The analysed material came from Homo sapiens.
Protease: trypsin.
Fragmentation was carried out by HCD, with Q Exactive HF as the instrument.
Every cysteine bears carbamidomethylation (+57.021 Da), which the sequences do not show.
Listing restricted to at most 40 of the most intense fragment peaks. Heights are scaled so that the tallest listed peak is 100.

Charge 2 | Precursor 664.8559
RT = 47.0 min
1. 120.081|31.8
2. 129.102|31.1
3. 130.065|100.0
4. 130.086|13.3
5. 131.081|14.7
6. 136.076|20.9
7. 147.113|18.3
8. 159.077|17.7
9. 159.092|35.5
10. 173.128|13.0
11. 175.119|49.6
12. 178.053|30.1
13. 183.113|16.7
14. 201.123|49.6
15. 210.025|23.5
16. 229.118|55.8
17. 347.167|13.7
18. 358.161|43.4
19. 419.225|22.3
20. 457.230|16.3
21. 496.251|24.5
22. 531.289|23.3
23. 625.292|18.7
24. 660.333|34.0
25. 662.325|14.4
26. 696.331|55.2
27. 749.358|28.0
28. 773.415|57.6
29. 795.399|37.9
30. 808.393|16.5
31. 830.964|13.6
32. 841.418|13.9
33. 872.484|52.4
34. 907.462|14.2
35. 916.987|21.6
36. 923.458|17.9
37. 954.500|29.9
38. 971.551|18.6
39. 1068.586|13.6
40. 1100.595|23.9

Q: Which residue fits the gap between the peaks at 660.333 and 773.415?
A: The peaks are 113.082 apart, matching leucine or isoleucine (L/I) with residue mass 113.084.

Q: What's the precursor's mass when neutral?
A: First m/z − 1.00728, then × 2: 1327.697 Da.

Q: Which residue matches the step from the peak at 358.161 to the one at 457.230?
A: Gap of 99.069 observed, consistent with residue mass 99.068 for valine (V).

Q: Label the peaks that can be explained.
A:
175.119,y1
347.167,y3
531.289,y5
660.333,y6
773.415,y7
872.484,y8
971.551,y9
1100.595,y10
229.118,b2
358.161,b3
457.230,b4
201.123,a2

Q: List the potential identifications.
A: VEEVVLEAIGDR 0.99

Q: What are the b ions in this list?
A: b2, b3 and b4.